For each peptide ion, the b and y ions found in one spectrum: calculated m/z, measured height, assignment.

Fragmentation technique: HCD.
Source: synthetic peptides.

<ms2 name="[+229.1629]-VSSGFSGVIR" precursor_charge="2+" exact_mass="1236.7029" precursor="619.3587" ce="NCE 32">
<m_z>175.119 288.203 329.239 387.271 416.271 444.293 503.303 531.325 560.324 678.393 707.393 735.415 794.425 822.447 851.446 909.479 950.514 1063.599</m_z>
<intensity>1.000 0.070 0.590 0.010 0.150 0.050 0.090 0.050 0.110 0.040 0.150 0.110 0.110 0.150 0.570 0.820 0.620 0.270</intensity>
<label>"y1" "y2" "b1" "y3" "b2" "y4" "b3" "y5" "b4" "y6" "b5" "y7" "b6" "y8" "b7" "y9" "b8" "b9"</label>
</ms2>

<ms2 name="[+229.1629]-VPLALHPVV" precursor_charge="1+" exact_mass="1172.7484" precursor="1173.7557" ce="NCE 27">
<m_z>314.207 329.239 451.266 539.375 610.413 635.388 723.497 845.524 860.556 957.608 1056.677</m_z>
<intensity>0.010 0.100 0.080 0.040 0.160 0.020 0.420 0.290 1.000 0.030 0.090</intensity>
<label>"y3" "b1" "y4" "b3" "b4" "y6" "b5" "y8" "b6" "b7" "b8"</label>
</ms2>

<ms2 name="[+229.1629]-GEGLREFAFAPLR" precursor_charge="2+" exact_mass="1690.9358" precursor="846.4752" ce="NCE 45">
<m_z>175.119 287.192 288.203 385.256 416.234 436.245 456.293 473.256 509.780 545.298 586.340 603.361 618.832 638.862 654.351 674.398 702.877 703.383 742.441 821.467 871.484 950.509 1018.552 1089.589 1236.657</m_z>
<intensity>1.000 0.210 0.050 0.210 0.300 0.040 0.100 0.330 0.080 0.150 0.300 0.180 0.140 0.030 0.070 0.080 0.020 0.020 0.040 0.130 0.020 0.060 0.030 0.050 0.040</intensity>
<label>"y1" "b1" "y2" "y3" "b2" "b6^2+" "y4" "b3" "b7^2+" "b8^2+" "b4" "y5" "b9^2+" "y11^2+" "b10^2+" "y6" "b11^2+" "y12^2+" "b5" "y7" "b6" "y8" "b7" "b8" "b9"</label>
</ms2>

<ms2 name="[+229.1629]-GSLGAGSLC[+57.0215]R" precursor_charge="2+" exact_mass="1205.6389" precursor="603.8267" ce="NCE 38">
<m_z>175.119 287.192 335.150 374.224 448.234 487.308 535.266 544.329 592.287 615.366 663.324 672.388 720.346 759.420 833.430 872.504 920.462 1032.535</m_z>
<intensity>1.000 0.260 0.130 0.390 0.070 0.250 0.040 0.340 0.140 0.290 0.080 0.390 0.310 0.730 0.120 0.290 0.130 0.180</intensity>
<label>"y1" "b1" "y2" "b2" "y3" "b3" "y4" "b4" "y5" "b5" "y6" "b6" "y7" "b7" "y8" "b8" "y9" "b9"</label>
</ms2>

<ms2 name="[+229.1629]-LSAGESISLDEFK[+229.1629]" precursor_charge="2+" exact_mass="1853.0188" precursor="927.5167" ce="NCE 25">
<m_z>343.254 376.276 430.286 501.323 523.344 558.345 652.387 687.387 767.414 774.419 880.498 887.504 967.530 974.536 1080.614 1087.620 1167.646 1202.647 1296.688 1331.689 1353.710 1424.747 1478.758 1511.779</m_z>
<intensity>0.730 0.450 0.300 0.310 0.430 0.130 1.000 0.440 0.260 0.220 0.140 0.370 0.430 0.130 0.100 0.090 0.230 0.480 0.050 0.160 0.170 0.110 0.090 0.260</intensity>
<label>"b1" "y1" "b2" "b3" "y2" "b4" "y3" "b5" "y4" "b6" "y5" "b7" "y6" "b8" "y7" "b9" "y8" "b10" "y9" "b11" "y10" "y11" "b12" "y12"</label>
</ms2>

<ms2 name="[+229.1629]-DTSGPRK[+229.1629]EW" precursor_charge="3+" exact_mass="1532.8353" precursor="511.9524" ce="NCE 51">
<m_z>205.097 334.140 345.197 346.202 422.230 446.245 472.779 501.290 533.277 544.806 590.298 595.330 687.351 691.398 843.452</m_z>
<intensity>0.090 0.010 1.000 0.110 0.100 0.550 0.020 0.020 0.550 0.020 0.600 0.050 0.040 0.090 0.100</intensity>
<label>"y1" "y2" "b1" "y3^2+" "b6^2+" "b2" "y5^2+" "y6^2+" "b3" "y7^2+" "b4" "y8^2+" "b5" "y3" "b6"</label>
</ms2>

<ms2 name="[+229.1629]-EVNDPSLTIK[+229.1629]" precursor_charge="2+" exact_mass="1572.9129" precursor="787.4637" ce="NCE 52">
<m_z>359.213 376.276 458.281 489.360 572.324 590.407 687.351 703.492 784.404 871.436 887.576</m_z>
<intensity>1.000 0.290 0.190 0.090 0.140 0.040 0.290 0.020 0.010 0.030 0.020</intensity>
<label>"b1" "y1" "b2" "y2" "b3" "y3" "b4" "y4" "b5" "b6" "y6"</label>
</ms2>

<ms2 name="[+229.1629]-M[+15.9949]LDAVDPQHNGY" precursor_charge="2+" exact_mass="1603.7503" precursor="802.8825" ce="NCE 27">
<m_z>353.146 377.206 490.204 490.290 605.317 618.263 626.813 676.354 683.835 712.346 715.316 775.422 830.343 890.449 987.502 1000.448 1115.560 1228.559 1252.619</m_z>
<intensity>0.030 0.030 0.330 0.020 0.120 0.010 0.160 0.060 0.260 0.150 0.670 0.150 0.060 1.000 0.020 0.050 0.350 0.010 0.020</intensity>
<label>"y3" "b1" "y4" "b2" "b3" "y5" "b9^2+" "b4" "b10^2+" "b11^2+" "y6" "b5" "y7" "b6" "b7" "y9" "b8" "y11" "b9"</label>
</ms2>

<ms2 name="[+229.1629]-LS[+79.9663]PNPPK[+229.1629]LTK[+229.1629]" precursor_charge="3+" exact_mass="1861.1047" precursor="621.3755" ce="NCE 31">
<m_z>343.254 376.276 474.336 477.323 510.253 522.863 571.389 590.407 628.411 636.859 676.937 721.348 947.665 1044.718 1141.771</m_z>
<intensity>0.130 0.080 0.020 0.050 0.080 0.080 1.000 0.050 0.060 0.010 0.520 0.090 0.010 0.030 0.020</intensity>
<label>"b1" "y1" "y4^2+" "y2" "b2" "y5^2+" "y6^2+" "y3" "y7^2+" "b7^2+" "y8^2+" "b4" "y4" "y5" "y6"</label>
</ms2>

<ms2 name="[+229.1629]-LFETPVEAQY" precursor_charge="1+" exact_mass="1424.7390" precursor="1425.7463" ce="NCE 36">
<m_z>310.140 343.254 490.323 619.365 706.341 720.413 817.466 916.534 1045.577 1116.614 1244.672</m_z>
<intensity>0.020 0.520 0.420 1.000 0.020 0.510 0.060 0.130 0.150 0.050 0.010</intensity>
<label>"y2" "b1" "b2" "b3" "y6" "b4" "b5" "b6" "b7" "b8" "b9"</label>
</ms2>

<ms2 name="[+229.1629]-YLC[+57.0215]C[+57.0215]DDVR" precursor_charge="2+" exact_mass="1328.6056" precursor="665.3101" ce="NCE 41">
<m_z>175.119 274.187 389.214 393.234 506.318 664.272 666.348 824.303 826.379 937.387 941.406 1056.433</m_z>
<intensity>0.310 1.000 0.100 0.240 0.150 0.010 0.090 0.030 0.010 0.040 0.080 0.160</intensity>
<label>"y1" "y2" "y3" "b1" "b2" "y5" "b3" "y6" "b4" "y7" "b5" "b6"</label>
</ms2>

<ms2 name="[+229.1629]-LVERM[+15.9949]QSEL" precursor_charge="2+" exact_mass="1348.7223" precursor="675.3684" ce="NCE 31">
<m_z>132.102 343.254 348.177 364.237 437.755 442.323 501.784 545.300 571.365 609.821 727.466 779.372 908.414 1007.483</m_z>
<intensity>0.020 0.470 0.070 0.120 0.210 0.250 0.130 0.180 0.400 1.000 0.080 0.150 0.080 0.190</intensity>
<label>"y1" "b1" "y3" "b4^2+" "b5^2+" "b2" "b6^2+" "b7^2+" "b3" "b8^2+" "b4" "y6" "y7" "y8"</label>
</ms2>

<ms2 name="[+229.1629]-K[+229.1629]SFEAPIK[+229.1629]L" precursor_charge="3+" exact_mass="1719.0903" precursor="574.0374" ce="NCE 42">
<m_z>132.102 294.218 337.734 350.252 411.268 475.789 489.360 511.308 559.834 587.428 616.376 674.460 699.497 770.534 821.529 899.576 950.571 1021.608 1046.645 1118.661 1133.677 1231.745</m_z>
<intensity>0.010 0.090 0.170 0.050 0.210 1.000 0.490 0.470 0.270 0.110 0.100 0.030 0.510 0.210 0.050 0.070 0.210 0.150 0.030 0.030 0.060 0.030</intensity>
<label>"y1" "b1^2+" "b2^2+" "y4^2+" "b3^2+" "b4^2+" "y2" "b5^2+" "b6^2+" "b1" "b7^2+" "b2" "y4" "y5" "b3" "y6" "b4" "b5" "y7" "b6" "y8" "b7"</label>
</ms2>